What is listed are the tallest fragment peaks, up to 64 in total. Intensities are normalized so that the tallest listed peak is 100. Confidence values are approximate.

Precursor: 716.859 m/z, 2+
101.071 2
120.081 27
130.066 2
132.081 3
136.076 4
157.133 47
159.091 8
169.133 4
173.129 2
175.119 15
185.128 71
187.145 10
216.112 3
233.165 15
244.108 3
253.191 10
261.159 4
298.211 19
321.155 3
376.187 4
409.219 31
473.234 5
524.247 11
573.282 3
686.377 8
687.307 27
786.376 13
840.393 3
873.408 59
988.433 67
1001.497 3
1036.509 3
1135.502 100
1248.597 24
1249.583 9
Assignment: ALIFDSVYDAYR
Assignment confidence: high
Next best: -
PTMs: none | Formula: C67H97N15O20 | Intensity explained: 87% | Backbone bonds with an ion: 9 of 11 | From protein: Elongation factor 4 (lepA, Q8DTF3) | Precursor neutral mass: 1431.703 Da | Order not shown by the fragments: A1-L2, A10-Y11
Fragment ions:
120.081 → F immonium
136.076 → Y immonium
157.133 → a2
175.119 → y1
185.128 → b2
233.165 → int. IF-CO
261.159 → int. IF
298.211 → b3
321.155 → y2-NH3
376.187 → int. IFD
409.219 → y3
524.247 → y4
687.307 → y5
786.376 → y6
873.408 → y7
988.433 → y8
1135.502 → y9
1248.597 → y10

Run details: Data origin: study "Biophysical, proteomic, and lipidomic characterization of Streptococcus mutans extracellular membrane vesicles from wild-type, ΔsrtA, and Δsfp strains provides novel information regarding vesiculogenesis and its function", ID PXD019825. The sample was sourced from Streptococcus mutans serotype C. Streptococcus mutans wild type and deletion mutants of sortase A and the 4'-phosphopantetheinyl transferase Sfp were compared. These runs are the proteomes of cytoplasmic membrane preparations from each strain. The design tests how the gene deletions change the membrane proteome. Sample conditions: material: cytoplasmic membrane; medium: Terleckyj defined medium; genotype: sfp deletion. Enzymatic digestion was performed using trypsin. The experiment used Q Exactive HF as its mass spectrometer.